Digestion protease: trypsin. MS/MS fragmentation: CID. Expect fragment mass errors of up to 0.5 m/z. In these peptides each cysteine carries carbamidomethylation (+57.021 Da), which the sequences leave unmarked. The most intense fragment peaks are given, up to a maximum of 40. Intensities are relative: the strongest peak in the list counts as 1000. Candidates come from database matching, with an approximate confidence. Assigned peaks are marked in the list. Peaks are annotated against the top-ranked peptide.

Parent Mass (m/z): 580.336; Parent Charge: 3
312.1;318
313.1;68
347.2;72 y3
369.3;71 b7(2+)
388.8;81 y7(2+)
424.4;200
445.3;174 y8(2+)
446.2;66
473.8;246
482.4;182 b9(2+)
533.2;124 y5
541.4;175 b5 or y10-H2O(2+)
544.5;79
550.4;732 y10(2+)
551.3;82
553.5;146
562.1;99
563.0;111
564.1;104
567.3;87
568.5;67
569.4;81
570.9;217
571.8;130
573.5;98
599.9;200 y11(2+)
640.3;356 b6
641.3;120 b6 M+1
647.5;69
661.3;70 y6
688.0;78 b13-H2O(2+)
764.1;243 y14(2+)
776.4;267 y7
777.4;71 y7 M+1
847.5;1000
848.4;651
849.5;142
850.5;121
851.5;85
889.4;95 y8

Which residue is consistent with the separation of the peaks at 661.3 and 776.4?
The gap comes to 115.1. The residue that fits is aspartate (D), residue mass 115.0.

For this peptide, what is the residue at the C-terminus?
Lysine, K.

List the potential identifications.
VLQSLVPILDQSVAEK
Assignment confidence: 0.99